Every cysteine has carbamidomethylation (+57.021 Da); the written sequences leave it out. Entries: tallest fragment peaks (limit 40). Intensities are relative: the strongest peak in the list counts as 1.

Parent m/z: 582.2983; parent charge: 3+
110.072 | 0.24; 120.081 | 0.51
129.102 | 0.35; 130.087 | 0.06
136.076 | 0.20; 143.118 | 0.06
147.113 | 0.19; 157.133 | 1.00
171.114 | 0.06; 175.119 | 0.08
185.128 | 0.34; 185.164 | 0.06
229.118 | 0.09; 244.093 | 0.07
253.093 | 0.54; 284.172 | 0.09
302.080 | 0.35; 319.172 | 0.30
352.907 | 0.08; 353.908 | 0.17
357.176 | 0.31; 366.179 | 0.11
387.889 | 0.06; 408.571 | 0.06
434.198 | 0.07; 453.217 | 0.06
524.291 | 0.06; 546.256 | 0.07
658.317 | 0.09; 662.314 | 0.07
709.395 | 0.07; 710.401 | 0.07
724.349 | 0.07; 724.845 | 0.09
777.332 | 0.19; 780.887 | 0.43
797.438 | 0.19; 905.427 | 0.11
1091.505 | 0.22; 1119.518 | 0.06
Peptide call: AILDQIWKDDLDSGR
Probability correct: 0.99
Mods: none; Elemental formula: C76H121N21O26; Theoretical neutral mass: 1743.8792 Da; Mass error: -3.5 ppm; Share of listed intensity explained: 50%; Bonds covered: 9 of 14; Residues the ladder does not order: A1-I2, D4-I6, D10-L11, S13-G14
Fragment assignments: 157.133 is a2+ | 175.119 is y1+ | 185.128 is b2+ | 229.118 is internal LD | 244.093 is internal DQ | 319.172 is y3+ | 357.176 is internal LDQ | 434.198 is y4+ | 453.217 is y8++ | 546.256 is y9++ | 658.317 is y11-NH3++ | 662.314 is y6+ | 724.349 is y12++ | 724.845 is y12++ M+1 | 777.332 is y7+ | 780.887 is y13++ | 905.427 is y8+ | 1091.505 is y9+

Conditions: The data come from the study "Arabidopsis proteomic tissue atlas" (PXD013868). Source organism: Arabidopsis thaliana. Sample details: strain: Columbia-0; genotype: wild type. The peptides result from digestion with trypsin. The peptide ions were fragmented by HCD; the mass spectrometer was Q Exactive HF.